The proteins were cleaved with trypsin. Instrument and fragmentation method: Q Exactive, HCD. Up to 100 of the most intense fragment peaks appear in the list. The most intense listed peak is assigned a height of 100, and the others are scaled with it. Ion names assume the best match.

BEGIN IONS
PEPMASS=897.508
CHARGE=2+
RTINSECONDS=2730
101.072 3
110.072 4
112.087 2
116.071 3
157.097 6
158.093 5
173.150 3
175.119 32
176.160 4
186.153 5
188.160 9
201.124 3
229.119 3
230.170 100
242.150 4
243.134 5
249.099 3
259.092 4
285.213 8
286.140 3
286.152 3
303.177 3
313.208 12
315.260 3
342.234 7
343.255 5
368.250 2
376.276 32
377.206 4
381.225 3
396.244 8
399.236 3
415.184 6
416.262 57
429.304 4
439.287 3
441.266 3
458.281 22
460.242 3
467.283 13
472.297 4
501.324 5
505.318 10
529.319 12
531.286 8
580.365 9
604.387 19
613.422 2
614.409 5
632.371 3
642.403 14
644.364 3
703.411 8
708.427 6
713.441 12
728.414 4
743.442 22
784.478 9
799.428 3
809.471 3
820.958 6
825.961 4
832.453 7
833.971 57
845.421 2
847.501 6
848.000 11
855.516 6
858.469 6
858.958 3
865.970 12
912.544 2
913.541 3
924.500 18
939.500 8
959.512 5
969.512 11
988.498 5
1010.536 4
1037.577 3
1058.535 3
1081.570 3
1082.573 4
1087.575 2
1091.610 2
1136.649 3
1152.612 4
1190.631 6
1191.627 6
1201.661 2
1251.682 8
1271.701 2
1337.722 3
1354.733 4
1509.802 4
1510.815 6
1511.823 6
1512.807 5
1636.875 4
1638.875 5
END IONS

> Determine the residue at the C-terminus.
Lysine, i.e. K.

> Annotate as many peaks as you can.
[(376.276, "y1"), (505.318, "y2"), (604.387, "y3"), (939.500, "y6"), (1010.536, "y7"), (1081.570, "y8"), (1152.612, "y9"), (458.281, "b1"), (529.319, "b2"), (642.403, "b3"), (713.441, "b4"), (784.478, "b5"), (855.516, "b6"), (912.544, "b7"), (1190.631, "b9"), (501.324, "a2"), (614.409, "a3"), (230.170, "tag ion"), (913.541, "b7 M+1"), (1082.573, "y8 M+1"), (1191.627, "b9 M+1")]

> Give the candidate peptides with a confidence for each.
[TMT6plex]-K[Succinyl]ALAAAGYDVEK[TMT6plex]
Match probability: 90%
Alternatives: nothing close

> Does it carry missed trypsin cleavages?
No.

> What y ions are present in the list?
y1, y2, y3, y6, y7, y8 and y9.

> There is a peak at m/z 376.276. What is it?
At m/z 376.276 the ion is y1, which denotes the last residue (K), charge 1+.